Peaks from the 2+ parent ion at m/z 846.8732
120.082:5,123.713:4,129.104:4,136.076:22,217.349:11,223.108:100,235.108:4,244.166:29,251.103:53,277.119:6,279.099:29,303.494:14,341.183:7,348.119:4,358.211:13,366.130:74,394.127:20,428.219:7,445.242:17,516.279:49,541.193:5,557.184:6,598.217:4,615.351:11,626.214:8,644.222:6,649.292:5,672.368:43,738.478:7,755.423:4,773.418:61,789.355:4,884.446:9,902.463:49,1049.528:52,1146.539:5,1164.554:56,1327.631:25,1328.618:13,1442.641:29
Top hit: SYDYDFETGVASNPK (0.99)
Modifications: none
Calculated monoisotopic mass: 1691.7315 Da
Precursor error: +0.2 ppm
Cleavages seen: 12 of 14
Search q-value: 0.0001
Precursor neutral mass: 1691.732 Da
Residues whose order the peaks leave open: S1-Y2, P14-K15
Ions assigned: a(2) 223.108 | b(3) 366.130 | y(8) 773.418 | y(11) 1164.554 | b(2) 251.103 | y(10) 1049.528 | y(9) 902.463 | y(5) 516.279 | y(7) 672.368 | internal YD 279.099 | y(2) 244.166 | y(13) 1442.641 | y(12) 1327.631 | Imm-Y 136.076 | internal DYD 394.127 | y(4) 445.242 | y(3) 358.211 | y(6) 615.351 | y(9)-H2O 884.446 | b(5)-H2O 626.214 | y(3)-NH3 341.183 | y(4)-NH3 428.219 | b(5) 644.222 | internal FE 277.119 | Imm-F 120.082 | y(11)-H2O 1146.539 | internal DYDF 541.193 | b(3)-H2O 348.119 | y(1)-H2O 129.104

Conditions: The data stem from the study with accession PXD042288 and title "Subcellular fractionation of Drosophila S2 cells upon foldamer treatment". Origin (species): Drosophila melanogaster. Sample conditions: material: cultured cells; medium: Schneider's Drosophila medium; time: 48 h. The peptides result from digestion with trypsin. Fragmentation by HCD; spectra measured on Q Exactive HF.